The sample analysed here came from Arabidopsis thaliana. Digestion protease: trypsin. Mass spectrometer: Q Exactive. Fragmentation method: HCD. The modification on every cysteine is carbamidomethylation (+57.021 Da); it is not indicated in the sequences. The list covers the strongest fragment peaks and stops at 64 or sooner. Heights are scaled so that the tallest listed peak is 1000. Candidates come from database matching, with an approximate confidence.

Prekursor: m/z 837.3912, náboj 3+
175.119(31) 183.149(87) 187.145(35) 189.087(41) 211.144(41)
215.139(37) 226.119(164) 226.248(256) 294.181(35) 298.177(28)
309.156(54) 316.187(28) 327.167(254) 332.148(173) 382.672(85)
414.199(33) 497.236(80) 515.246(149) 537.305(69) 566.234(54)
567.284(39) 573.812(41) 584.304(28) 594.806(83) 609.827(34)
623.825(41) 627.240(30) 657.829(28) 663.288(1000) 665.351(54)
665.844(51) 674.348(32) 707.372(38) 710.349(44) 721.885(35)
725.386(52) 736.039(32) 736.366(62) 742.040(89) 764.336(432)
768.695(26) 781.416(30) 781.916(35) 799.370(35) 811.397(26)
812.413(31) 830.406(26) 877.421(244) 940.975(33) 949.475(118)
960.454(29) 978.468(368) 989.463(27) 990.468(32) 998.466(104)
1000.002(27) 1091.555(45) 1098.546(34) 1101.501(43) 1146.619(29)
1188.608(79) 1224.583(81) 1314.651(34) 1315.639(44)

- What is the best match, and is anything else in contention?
  - STPQTPISTNAGS(+79.97)PITLTPSGSCR | 99%

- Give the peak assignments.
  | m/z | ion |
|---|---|
| 175.119 | y1 |
| 183.149 | internal PI-CO |
| 187.145 | internal IT-CO |
| 189.087 | b2 |
| 211.144 | internal PI |
| 215.139 | internal IT |
| 226.119 | internal PQ |
| 298.177 | internal PIS |
| 309.156 | internal TPQ-H2O |
| 316.187 | internal TLT |
| 327.167 | internal TPQ |
| 332.148 | y6++ |
| 382.672 | y7++ |
| 414.199 | b4 |
| 497.236 | b5-H2O |
| 515.246 | b5 |
| 537.305 | internal PQTPI |
| 566.234 | y5 |
| 584.304 | internal PISTNA |
| 594.806 | y11++ |
| 657.829 | y13-H3PO4++ |
| 663.288 | y6 |
| 707.372 | b7-H2O |
| 725.386 | b7 |
| 764.336 | y7 |
| 812.413 | b8 |
| 877.421 | y8 |
| 949.475 | y19-H3PO4++ |
| 960.454 | y9-H2O |
| 978.468 | y9 |
| 989.463 | y19-H2O++ |
| 998.466 | y19++ |
| 1000.002 | y20-H3PO4++ |
| 1091.555 | y10 |
| 1098.546 | b11 |
| 1188.608 | y11 |
| 1224.583 | b13-H3PO4 |
| 1314.651 | y13-H3PO4 |